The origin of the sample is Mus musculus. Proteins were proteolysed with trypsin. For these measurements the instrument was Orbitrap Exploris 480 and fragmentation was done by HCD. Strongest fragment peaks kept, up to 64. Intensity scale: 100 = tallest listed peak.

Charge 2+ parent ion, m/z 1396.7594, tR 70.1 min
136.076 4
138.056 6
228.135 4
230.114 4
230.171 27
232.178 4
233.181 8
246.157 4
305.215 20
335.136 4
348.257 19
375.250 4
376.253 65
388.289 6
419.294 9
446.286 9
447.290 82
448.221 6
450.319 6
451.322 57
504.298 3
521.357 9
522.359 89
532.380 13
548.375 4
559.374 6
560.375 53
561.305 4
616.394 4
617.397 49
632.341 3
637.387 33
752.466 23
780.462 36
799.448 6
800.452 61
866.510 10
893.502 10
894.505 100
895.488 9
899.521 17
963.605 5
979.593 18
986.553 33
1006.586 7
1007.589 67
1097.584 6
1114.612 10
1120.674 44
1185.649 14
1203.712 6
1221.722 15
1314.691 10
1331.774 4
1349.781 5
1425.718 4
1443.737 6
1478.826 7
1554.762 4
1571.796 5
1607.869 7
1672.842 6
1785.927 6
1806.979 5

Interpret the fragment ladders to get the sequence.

Precursor at m/z 1396.7594 and 2+, hence neutral mass 2791.504 Da.

y series from the C-terminal end, starting value H2O + H+ (19.018):
y1 451.322: +432.304 = K(+304.21)
y2 522.359: +71.037 = A
y3 637.387: +115.028 = D
y4 800.452: +163.065 = Y
y5 899.521: +99.069 = V
y6 986.553: +87.032 = S
y7 1114.612: +128.059 = Q
y8 1185.649: +71.037 = A
y9 1314.691: +129.042 = E
y10 1443.737: +129.046 = E
y11 1571.796: +128.059 = Q
y12 1672.842: +101.046 = T
y13 1785.927: +113.085 = L/I
End of the y ladder to MH+: 1006.58 = an unresolved gap

The b ions, taken from the N-terminus, build up from a proton (1.007):
b1 376.253: +375.246 = A with the terminal +304.21
b2 447.290: +71.037 = A
b3 560.375: +113.085 = L/I
b4 617.397: +57.022 = G
b5 780.462: +163.065 = Y
b6 894.505: +114.043 = N
b7 1007.589: +113.084 = L/I
b8 1120.674: +113.085 = L/I
b9 1221.722: +101.048 = T
b10 1349.781: +128.059 = Q
b11 1478.826: +129.045 = E
b12 1607.869: +129.043 = E
b14 1806.979: +199.110 = possibly A + Q

This spectrum was matched to [+304.2071]-AALGYNILTQEEAQSVYDAK[+304.2071], which has a computed mass of 2791.489 Da. The ladders do not distinguish L from I.

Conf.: 99%
Fragment assignments:
136.076  imm. Y
228.135  NI internal
230.114  TQ internal
305.215  cleaved tag
335.136  GYN internal
348.257  a1
376.253  b1
419.294  a2
447.290  b2
448.221  LGYN internal
451.322  y1
522.359  y2
532.380  a3
560.375  b3
617.397  b4
637.387  y3
752.466  a5
780.462  b5
800.452  y4
866.510  a6
894.505  b6
899.521  y5
979.593  a7
986.553  y6
1007.589  b7
1097.584  y7-NH3
1114.612  y7
1120.674  b8
1185.649  y8
1203.712  b9-H2O
1221.722  b9
1314.691  y9
1331.774  b10-H2O
1349.781  b10
1425.718  y10-H2O
1443.737  y10
1478.826  b11
1554.762  y11-NH3
1571.796  y11
1607.869  b12
1672.842  y12
1785.927  y13
1806.979  b14